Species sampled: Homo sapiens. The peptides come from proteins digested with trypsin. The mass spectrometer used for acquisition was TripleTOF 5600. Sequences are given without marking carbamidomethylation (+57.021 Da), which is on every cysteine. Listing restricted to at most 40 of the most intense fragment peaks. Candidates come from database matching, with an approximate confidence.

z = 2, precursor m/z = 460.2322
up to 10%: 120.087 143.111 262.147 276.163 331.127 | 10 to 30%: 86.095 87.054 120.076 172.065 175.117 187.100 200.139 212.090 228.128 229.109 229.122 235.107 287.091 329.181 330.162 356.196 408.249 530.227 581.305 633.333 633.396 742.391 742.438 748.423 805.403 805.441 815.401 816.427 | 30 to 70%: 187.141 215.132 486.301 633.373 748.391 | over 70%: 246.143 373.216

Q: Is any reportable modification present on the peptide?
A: Negative.

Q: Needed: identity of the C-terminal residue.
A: Residue: arginine (R).

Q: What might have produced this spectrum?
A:
* NGDFLPTR - firm, 99%

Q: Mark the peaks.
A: 175.117 = y1 +R, 276.163 = y2 +T, 373.216 = y3 +P, 486.301 = y4 +L, 633.373 = y5 +F, 748.391 = y6 +D, 805.403 = y7 +G, 287.091 = b3 +NGD, 356.196 = y3-NH3, 530.227 = b5-NH3, 87.054 = a1, 86.095 = imm. L/I

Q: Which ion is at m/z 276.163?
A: m/z 276.163 is due to y2, that is, the last 2 residues (TR), charge 1+.

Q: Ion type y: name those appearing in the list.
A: y1, y2, y3, y4, y5, y6 and y7.

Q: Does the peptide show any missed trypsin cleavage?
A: None.